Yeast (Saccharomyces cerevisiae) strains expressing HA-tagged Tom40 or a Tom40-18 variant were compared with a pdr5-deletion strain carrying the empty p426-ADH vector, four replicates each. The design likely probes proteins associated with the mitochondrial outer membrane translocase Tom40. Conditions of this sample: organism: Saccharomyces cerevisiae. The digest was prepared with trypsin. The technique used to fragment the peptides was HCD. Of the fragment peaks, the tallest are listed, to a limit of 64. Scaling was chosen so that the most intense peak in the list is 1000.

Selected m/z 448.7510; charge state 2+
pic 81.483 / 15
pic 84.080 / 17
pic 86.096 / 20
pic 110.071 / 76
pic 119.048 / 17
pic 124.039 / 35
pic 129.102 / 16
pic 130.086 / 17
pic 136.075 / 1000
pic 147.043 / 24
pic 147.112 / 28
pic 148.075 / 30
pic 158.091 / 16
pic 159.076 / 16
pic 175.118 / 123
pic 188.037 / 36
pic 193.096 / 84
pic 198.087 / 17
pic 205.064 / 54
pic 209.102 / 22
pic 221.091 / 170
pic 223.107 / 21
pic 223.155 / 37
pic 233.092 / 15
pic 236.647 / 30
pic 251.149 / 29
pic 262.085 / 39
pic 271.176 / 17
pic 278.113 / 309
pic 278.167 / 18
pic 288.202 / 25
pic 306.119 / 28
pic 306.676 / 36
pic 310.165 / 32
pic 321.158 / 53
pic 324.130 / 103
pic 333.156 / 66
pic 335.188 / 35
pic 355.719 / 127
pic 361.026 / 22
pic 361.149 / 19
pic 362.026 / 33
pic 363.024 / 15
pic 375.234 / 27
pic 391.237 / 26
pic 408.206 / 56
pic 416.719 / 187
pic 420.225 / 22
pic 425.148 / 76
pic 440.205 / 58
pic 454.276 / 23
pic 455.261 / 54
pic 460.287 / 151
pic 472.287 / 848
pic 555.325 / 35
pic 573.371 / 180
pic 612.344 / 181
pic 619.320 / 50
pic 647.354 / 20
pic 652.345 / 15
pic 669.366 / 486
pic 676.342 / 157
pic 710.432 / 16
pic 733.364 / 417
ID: DAHITALR, 99%
Molecular formula: C38H65N13O12
Matched intensity: 15%
Bonds covered: 6 of 7
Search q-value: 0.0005
Precursor neutral mass: 895.487 Da
Residues the ladder does not order: T5-A6
Assignments:
86.096,immonium L/I
110.071,immonium H
158.091,y1-NH3
159.076,a2
175.118,y1
271.176,y2-NH3
288.202,y2
306.119,b3-H2O
324.130,b3
355.719,y6^2+
391.237,y7^2+
460.287,y4
573.371,y5
710.432,y6
Likely also present: YGGM[Oxidation]PSLR, 2+, precursor 448.72. Ions: b2 221.091, b3 278.113, y3 375.234, b4 425.148, y4 472.287, y5 619.320, y6 676.342, y7 733.364